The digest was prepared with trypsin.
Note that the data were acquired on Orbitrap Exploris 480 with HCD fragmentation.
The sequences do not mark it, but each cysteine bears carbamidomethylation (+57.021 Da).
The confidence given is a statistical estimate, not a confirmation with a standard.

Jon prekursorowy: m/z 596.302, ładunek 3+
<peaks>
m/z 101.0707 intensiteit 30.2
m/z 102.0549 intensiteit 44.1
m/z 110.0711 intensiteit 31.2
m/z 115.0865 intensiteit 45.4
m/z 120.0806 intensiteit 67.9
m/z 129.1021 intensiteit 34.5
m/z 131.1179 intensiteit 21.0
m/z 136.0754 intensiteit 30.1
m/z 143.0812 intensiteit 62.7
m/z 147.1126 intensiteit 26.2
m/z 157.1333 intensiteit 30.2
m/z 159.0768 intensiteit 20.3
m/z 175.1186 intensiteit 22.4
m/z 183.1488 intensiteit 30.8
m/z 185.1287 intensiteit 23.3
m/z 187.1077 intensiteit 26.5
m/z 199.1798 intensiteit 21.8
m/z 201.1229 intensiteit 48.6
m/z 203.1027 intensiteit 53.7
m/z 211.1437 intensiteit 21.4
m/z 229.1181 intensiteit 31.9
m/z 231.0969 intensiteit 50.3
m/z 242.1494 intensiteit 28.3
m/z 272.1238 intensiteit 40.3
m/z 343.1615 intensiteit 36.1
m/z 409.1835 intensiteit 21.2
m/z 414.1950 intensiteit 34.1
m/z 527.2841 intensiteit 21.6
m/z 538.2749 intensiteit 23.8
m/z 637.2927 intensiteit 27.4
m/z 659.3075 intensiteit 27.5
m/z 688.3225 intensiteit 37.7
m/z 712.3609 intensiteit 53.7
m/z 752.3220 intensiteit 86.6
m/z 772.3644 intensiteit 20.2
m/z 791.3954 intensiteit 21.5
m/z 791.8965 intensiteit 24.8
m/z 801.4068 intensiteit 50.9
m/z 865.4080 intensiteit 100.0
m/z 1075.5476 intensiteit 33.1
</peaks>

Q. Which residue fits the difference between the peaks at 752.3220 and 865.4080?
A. Measured gap 113.0860 versus residue mass 113.0841: a match to leucine or isoleucine (L/I).

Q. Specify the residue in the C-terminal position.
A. Arginine, symbol R.

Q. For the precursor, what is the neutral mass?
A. Taking the proton mass 1.00728 off the m/z and then multiplying by 3 gives 1785.884 Da.

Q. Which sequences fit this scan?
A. AAEAAIANPLLDDISM(ox)R, probability 0.99

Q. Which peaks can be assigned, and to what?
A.
* 102.0549 = imm(E)
* 115.0865 = a(2)
* 143.0812 = b(2)
* 157.1333 = int AI-CO
* 175.1186 = y(1)
* 183.1488 = int PL-CO
* 185.1287 = int AI
* 201.1229 = int IS
* 211.1437 = int PL
* 229.1181 = int LD
* 272.1238 = b(3)
* 343.1615 = b(4)
* 409.1835 = y(3)
* 414.1950 = b(5)
* 527.2841 = b(6)
* 538.2749 = y(9)++
* 637.2927 = y(5)
* 688.3225 = y(6)-CH4SO
* 712.3609 = b(8)
* 752.3220 = y(6)
* 791.3954 = b(9)-H2O
* 801.4068 = y(7)-CH4SO
* 865.4080 = y(7)
* 1075.5476 = y(9)

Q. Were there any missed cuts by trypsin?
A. No missed sites.

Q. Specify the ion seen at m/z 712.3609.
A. That peak, m/z 712.3609, is b(8): the first 8 residues (AAEAAIAN), charge 1+.